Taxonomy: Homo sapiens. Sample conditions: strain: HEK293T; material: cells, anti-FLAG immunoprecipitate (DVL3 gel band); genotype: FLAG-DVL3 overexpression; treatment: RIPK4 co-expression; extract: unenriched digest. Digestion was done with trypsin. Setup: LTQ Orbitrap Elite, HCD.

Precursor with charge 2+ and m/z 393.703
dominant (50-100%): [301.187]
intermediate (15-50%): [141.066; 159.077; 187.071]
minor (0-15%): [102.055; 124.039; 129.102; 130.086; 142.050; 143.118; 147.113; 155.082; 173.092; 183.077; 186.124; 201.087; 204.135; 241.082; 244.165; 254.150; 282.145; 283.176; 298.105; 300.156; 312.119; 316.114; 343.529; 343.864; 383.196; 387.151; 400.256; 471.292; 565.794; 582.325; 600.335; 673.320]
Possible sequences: {"EADGIPGK": "99%"}
Mods: none
Elemental formula: C33H55N9O13
Matched intensity: 78%
Cleavages seen: 5 of 7
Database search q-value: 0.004
From protein: Insulin receptor-related protein (INSRR, P14616)
Species: Homo sapiens
Measured neutral mass: 785.391 Da
Residues whose order the peaks leave open: E1-A2, G4-I5
Annotation:
  102.055 a1
  129.102 y1-H2O
  130.086 y1-NH3
  147.113 y1
  155.082 internal PG
  159.077 internal AD-CO
  173.092 a2
  183.077 b2-H2O
  186.124 y2-H2O
  187.071 internal AD
  201.087 b2
  204.135 y2
  283.176 y3-H2O
  298.105 b3-H2O
  301.187 y3
  316.114 b3
  383.196 internal DGIP
  471.292 y5